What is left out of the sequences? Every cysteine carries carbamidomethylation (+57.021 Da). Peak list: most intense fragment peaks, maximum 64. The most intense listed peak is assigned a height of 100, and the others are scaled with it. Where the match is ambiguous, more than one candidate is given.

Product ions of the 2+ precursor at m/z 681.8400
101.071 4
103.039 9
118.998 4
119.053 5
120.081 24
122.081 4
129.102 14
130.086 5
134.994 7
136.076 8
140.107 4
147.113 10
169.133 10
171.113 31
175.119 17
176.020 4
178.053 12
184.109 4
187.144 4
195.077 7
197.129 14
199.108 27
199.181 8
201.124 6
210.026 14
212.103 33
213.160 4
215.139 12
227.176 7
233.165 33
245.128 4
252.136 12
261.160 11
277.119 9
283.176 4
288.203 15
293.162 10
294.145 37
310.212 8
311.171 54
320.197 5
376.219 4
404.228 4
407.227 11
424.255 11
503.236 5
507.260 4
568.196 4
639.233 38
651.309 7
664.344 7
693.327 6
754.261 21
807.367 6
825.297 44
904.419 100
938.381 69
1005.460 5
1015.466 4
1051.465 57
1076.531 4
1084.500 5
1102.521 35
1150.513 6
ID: IFPTPNGEMTQK (very strong, 99%)
Monoisotopic mass: 1361.6649 Da
Mass error: +0.4 ppm
Intensity explained: 28%
Bonds covered: 8 of 11
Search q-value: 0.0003
Order not shown by the fragments: I1-F2, G7-E8, T10-Q11
Assignments:
101.071 → Imm-Q
120.081 → Imm-F
129.102 → y1-H2O+
130.086 → y1-NH3+
147.113 → y1+
233.165 → a2+
261.160 → b2+
376.219 → y3+
503.236 → y9++
507.260 → y4+
693.327 → y6+
807.367 → y7+
904.419 → y8+
1005.460 → y9+
1084.500 → y10-H2O+
1102.521 → y10+

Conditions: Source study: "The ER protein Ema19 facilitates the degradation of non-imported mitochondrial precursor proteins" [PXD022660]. The study's record names Chlamydomonas reinhardtii and Saccharomyces cerevisiae. Digestion of the proteins employed trypsin. Instrument | Q Exactive HF. Note that fragments of known charge are reported as if singly charged.